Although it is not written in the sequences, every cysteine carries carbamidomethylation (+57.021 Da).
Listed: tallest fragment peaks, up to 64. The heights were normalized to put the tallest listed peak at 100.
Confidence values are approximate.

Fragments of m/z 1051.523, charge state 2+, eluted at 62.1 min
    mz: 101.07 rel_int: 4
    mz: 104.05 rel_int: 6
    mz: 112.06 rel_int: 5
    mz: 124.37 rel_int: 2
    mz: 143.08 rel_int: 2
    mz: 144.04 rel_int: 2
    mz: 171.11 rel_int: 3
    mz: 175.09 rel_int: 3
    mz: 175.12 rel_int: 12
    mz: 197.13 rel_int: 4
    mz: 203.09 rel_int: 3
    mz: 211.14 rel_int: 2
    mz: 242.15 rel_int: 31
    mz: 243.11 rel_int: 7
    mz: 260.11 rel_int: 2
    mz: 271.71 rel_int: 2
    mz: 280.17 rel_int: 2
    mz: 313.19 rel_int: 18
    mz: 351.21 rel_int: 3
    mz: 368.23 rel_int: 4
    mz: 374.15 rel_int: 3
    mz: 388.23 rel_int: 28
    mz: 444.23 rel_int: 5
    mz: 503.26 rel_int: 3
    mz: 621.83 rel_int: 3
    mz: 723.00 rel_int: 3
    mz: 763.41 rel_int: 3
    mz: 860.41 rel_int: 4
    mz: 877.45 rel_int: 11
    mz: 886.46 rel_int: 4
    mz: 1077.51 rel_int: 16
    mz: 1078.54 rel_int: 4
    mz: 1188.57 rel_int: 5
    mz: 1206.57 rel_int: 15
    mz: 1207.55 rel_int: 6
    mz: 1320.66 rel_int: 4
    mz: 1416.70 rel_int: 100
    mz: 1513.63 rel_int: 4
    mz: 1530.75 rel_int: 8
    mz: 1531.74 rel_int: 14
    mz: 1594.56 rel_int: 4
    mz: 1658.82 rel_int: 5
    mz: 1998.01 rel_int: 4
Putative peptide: AAVAMQNPLEAENFLDNVR, high, 99%
Mods: none
Formula: C90H144N26O30S
Calculated mass: 2101.0262 Da
Share of listed intensity explained: 77%
Cleavages seen: 12 of 18
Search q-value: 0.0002
Source protein: DUF2764 family protein (TPE_1504, S6A8K7)
Position in protein: 110-128
Residues whose order the peaks leave open: P8-L9, E10-E12, F14-L15, N17-V18
Peak identities:
* 175.12 = y1
* 388.23 = y3
* 503.26 = y4
* 763.41 = y6
* 877.45 = y7
* 1206.57 = y10
* 1416.70 = y12
* 1530.75 = y13
* 1658.82 = y14
* 143.08 = b2
* 242.15 = b3
* 313.19 = b4
* 444.23 = b5
* 860.41 = y7-NH3
* 1188.57 = y10-H2O
* 1078.54 = b11-H2O
* 171.11 = int. AV
* 175.09 = int. AM-CO
* 203.09 = int. AM
* 211.14 = int. PL
* 243.11 = int. QN
* 260.11 = int. MQ
* 374.15 = int. MQN
* 101.07 = immonium Q
* 104.05 = immonium M

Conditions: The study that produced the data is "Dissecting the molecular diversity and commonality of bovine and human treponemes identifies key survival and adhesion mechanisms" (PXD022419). Experimental condition: organism: Treponema pedis; material: cell pellet. Digest: trypsin. Recorded on Q Exactive.